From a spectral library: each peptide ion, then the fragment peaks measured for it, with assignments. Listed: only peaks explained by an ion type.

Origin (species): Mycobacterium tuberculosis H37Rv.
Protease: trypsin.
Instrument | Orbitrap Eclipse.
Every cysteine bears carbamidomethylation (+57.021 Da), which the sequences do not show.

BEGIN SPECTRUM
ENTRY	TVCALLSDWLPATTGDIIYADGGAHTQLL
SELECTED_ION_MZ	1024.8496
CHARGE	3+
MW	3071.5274
mz         height     assignment
================================
543.243    1000       int(PATTGD)
1145.559   838        y11
982.496    487        y10
1258.643   473        y12
911.457    423        y9
527.265    419        b5-H2O
545.276    340        b5
796.433    340        y8
1046.497   306        b9
345.161    305        int(CAL)
1159.577   303        b10
1127.552   287        y11-H2O
432.193    255        b4
640.352    251        b6-H2O
611.352    234        y5
270.145    218        int(PAT)
1141.567   216        b10-H2O
159.092    210        imm. W
361.155    191        b3
658.357    185        b6
1028.490   181        b9-H2O
169.097    180        int(PA)
252.135    168        int(PAT-H2O)
201.124    164        b2
957.480    162        y19^2
173.128    161        a2
860.420    161        b8
502.231    153        int(LSDW)
375.152    152        int(TTGD)
232.075    144        int(CA)
136.076    144        imm. Y
414.181    142        b4-H2O
245.187    141        y2
389.146    130        int(SDW)
458.244    126        int(CALL)
517.279    120        a5
274.105    117        int(TGD)
842.408    115        b8-H2O
682.386    111        y6
1241.630   105        y12-NH3
END SPECTRUM
Estimated probability: 0.99